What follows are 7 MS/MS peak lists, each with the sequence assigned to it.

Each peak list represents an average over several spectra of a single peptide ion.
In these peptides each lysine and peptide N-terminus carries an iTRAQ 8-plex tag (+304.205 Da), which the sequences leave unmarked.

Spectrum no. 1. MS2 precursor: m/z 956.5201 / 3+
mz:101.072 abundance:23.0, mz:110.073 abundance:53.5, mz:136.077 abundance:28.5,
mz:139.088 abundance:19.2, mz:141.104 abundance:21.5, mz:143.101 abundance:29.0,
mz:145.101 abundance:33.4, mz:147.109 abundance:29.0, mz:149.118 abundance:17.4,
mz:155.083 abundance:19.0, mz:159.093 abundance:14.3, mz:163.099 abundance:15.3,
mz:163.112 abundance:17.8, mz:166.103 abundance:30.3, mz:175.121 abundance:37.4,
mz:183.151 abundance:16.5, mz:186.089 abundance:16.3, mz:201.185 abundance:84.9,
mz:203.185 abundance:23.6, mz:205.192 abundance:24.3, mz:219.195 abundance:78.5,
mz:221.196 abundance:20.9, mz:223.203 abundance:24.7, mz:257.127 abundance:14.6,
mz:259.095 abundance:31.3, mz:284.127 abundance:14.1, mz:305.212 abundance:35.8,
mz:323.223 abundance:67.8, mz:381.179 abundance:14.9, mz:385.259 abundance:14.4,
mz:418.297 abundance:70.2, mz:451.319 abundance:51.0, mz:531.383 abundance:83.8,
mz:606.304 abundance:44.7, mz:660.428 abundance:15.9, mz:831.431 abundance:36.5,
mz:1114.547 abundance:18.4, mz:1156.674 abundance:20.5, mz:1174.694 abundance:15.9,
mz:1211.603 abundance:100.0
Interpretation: ILPPGSFASIGQALPPGEPLSTEER
Estimated confidence: 0.90
Monoisotopic mass: 2866.5383 Da | Share of listed intensity explained: 40%
Ion assignments: 1211.60 y11 | 531.38 b2 | 418.30 b1 | 606.30 y11²⁺ | 175.12 y1 | 831.43 y7 | 305.21 intact tag | 101.07 immonium Q | 1156.67 b9-H2O | 1114.55 y10 | 1174.69 b9 | 381.18 internal PPGE | 257.13 internal GQA | 284.13 internal PGE

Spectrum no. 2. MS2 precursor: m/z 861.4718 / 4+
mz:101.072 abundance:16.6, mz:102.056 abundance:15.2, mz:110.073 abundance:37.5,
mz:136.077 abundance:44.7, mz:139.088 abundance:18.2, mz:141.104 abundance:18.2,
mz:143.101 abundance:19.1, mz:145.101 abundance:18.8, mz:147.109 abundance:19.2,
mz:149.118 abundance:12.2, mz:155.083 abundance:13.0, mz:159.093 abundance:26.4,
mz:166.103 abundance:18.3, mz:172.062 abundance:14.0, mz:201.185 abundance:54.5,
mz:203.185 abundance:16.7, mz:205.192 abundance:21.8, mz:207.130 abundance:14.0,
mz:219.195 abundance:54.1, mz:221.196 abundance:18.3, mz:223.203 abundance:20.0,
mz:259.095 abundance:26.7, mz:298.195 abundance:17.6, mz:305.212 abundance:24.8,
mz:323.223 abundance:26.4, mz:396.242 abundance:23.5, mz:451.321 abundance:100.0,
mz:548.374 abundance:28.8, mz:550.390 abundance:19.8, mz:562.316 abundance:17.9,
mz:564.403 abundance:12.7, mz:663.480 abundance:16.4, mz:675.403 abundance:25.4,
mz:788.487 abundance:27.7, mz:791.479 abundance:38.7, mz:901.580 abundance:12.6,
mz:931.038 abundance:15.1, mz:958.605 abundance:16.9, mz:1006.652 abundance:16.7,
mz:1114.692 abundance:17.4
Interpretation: AGELLLGVGIPVEQHYGPMSEVAPGWK
Estimated confidence: 0.90
Monoisotopic mass: 3441.8580 Da | Share of listed intensity explained: 46%
Ion assignments: 451.32 y1 | 136.08 immonium Y | 791.48 y4 | 110.07 immonium H | 788.49 b5 | 159.09 immonium W | 675.40 b4 | 305.21 intact tag | 396.24 y4²⁺ | 562.32 b3 | 1114.69 b9 | 958.61 b7 | 101.07 immonium Q | 102.06 immonium E | 901.58 b6

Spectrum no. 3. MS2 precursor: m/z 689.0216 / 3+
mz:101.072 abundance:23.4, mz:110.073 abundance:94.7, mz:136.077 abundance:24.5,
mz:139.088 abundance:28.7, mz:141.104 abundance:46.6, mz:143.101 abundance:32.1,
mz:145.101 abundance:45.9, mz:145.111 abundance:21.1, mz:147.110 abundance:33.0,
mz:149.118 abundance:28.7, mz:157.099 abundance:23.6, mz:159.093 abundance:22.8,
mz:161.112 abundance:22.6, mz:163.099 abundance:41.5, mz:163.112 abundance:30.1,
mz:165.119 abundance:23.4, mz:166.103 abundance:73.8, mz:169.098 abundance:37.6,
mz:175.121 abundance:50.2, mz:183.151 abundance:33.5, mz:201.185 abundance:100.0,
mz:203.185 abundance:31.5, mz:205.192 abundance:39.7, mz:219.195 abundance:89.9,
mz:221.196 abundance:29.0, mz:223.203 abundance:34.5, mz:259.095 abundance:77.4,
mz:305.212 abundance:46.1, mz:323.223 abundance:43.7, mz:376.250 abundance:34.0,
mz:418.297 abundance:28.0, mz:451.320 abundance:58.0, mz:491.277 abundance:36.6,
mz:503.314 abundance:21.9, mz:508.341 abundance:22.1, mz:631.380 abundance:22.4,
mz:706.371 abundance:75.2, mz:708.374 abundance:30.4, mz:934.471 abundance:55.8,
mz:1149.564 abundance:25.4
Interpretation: ADSQPLSGAPEGAEYLR
Estimated confidence: 0.90
Monoisotopic mass: 2064.0431 Da | Share of listed intensity explained: 25%
Ion assignments: 706.37 b4 | 934.47 y8 | 175.12 y1 | 305.21 intact tag | 491.28 b2 | 376.25 b1 | 708.37 y6 | 1149.56 y11 | 136.08 immonium Y | 101.07 immonium Q

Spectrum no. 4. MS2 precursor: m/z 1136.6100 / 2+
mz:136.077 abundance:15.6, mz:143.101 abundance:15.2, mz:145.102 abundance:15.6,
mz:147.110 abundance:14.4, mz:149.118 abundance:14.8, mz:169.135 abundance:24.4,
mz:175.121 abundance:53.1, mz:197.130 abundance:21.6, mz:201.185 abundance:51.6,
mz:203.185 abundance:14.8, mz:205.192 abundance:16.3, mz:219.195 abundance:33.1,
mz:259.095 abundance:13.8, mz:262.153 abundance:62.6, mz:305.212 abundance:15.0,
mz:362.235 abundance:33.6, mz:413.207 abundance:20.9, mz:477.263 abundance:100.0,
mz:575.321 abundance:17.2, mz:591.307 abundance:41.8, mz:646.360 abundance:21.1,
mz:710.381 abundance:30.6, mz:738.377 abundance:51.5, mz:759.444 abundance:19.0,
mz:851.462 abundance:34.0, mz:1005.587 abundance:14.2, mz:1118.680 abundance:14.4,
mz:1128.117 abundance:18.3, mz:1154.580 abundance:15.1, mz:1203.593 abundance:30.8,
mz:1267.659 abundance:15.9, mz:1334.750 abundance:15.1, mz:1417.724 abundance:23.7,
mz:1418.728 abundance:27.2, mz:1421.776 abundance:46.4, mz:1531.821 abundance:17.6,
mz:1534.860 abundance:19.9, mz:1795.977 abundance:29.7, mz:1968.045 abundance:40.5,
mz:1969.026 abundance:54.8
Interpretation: GDNFISSELFVLAALESR
Estimated confidence: 0.99
Monoisotopic mass: 2271.2054 Da | Share of listed intensity explained: 59%
Ion assignments: 477.26 b2 | 262.15 y2 | 175.12 y1 | 738.38 b4 | 1421.78 y13 | 591.31 b3 | 851.46 b5 | 362.24 b1 | 710.38 a4 | 1795.98 y16 | 646.36 y6 | 1534.86 y14 | 759.44 y7 | 1128.12 precursor-NH3²⁺ | 575.32 y5 | 1267.66 b9 | 1334.75 y12 | 1154.58 b8 | 305.21 intact tag | 1118.68 y10 | 1005.59 y9

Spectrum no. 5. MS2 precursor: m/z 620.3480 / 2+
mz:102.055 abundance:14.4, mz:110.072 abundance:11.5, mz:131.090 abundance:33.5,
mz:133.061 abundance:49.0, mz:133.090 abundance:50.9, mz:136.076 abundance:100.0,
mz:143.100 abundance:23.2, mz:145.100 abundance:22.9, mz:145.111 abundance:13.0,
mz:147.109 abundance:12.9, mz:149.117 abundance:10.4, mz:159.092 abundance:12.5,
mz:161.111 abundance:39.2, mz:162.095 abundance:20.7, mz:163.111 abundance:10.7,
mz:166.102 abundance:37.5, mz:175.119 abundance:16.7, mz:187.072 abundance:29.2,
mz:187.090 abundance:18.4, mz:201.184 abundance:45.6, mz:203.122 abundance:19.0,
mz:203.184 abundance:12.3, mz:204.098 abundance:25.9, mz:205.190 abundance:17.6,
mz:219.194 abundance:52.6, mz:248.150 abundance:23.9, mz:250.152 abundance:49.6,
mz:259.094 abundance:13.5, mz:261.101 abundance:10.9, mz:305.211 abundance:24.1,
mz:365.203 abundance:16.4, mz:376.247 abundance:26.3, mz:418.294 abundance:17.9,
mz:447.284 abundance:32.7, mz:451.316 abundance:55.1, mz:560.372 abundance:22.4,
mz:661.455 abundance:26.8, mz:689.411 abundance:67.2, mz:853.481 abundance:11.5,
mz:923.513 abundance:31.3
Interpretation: AAIEYAIAN
Estimated confidence: 0.99
Monoisotopic mass: 1238.6814 Da | Share of listed intensity explained: 37%
Ion assignments: 136.08 immonium Y | 689.41 b4 | 133.06 y1 | 447.28 b2 | 923.51 b6 | 187.07 y2-NH3 | 376.25 b1 | 204.10 y2 | 305.21 intact tag | 560.37 b3 | 102.06 immonium E

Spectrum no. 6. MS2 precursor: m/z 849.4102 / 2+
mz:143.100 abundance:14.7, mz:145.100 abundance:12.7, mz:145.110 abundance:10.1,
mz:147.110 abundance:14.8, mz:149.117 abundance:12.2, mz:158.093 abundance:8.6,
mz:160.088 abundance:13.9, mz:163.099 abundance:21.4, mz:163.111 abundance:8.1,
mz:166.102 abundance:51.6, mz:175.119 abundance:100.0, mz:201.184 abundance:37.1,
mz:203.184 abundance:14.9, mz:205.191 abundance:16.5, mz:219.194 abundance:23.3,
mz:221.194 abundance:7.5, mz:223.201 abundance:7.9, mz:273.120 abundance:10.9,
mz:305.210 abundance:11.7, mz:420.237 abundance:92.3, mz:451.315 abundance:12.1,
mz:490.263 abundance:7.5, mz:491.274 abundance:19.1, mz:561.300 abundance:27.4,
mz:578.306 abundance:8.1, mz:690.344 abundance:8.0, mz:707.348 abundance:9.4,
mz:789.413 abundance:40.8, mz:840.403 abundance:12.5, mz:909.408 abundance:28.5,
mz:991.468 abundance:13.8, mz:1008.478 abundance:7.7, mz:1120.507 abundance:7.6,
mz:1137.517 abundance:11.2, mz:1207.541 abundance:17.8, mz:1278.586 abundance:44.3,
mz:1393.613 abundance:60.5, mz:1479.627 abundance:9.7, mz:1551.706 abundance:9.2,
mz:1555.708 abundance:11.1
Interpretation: DASESDVEASLDR
Estimated confidence: 0.99
Monoisotopic mass: 1696.8058 Da | Share of listed intensity explained: 57%
Ion assignments: 175.12 y1 | 420.24 b1 | 1278.59 y12 | 789.41 y7 | 909.41 b6 | 561.30 y5 | 491.27 b2 | 1207.54 y11 | 991.47 y9 | 840.40 precursor-H2O²⁺ | 305.21 intact tag | 1137.52 b8 | 273.12 y2-NH3 | 707.35 b4 | 158.09 y1-NH3 | 578.31 b3 | 690.34 y6 | 1008.48 b7 | 1120.51 y10 | 490.26 y4

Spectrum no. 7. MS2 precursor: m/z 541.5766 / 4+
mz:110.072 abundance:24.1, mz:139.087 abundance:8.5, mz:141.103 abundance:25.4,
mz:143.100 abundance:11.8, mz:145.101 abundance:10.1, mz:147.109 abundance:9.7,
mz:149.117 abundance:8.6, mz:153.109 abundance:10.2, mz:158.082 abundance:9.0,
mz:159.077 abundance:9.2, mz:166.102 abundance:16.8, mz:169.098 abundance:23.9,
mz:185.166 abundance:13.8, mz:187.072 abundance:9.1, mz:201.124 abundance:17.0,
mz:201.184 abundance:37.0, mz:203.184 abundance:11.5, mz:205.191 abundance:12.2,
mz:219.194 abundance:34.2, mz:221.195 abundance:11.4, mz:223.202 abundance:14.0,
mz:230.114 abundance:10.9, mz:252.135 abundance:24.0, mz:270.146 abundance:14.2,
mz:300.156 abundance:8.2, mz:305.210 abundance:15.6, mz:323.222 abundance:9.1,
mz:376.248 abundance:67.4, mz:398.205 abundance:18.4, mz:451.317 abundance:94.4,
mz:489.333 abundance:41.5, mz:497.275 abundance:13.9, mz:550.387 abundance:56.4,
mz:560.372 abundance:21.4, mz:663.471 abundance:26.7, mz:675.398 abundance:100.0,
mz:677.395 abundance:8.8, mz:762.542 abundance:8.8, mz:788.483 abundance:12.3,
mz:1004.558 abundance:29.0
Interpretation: ALADITDPATGAVIVK
Estimated confidence: 0.99
Monoisotopic mass: 2162.2772 Da | Share of listed intensity explained: 69%
Ion assignments: 675.40 b4 | 451.32 y1 | 376.25 b1 | 550.39 y2 | 489.33 b2 | 1004.56 b7 | 663.47 y3 | 141.10 internal PA-CO | 252.14 internal PAT-H2O | 169.10 internal PA | 560.37 b3 | 398.21 internal PATGA | 305.21 intact tag | 270.15 internal PAT | 497.28 internal PATGAV | 788.48 b5 | 230.11 internal ATG | 159.08 internal TG | 187.07 internal AD | 762.54 y4 | 300.16 internal LAD

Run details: Sample: Escherichia coli. Precursor fragmentation: HCD.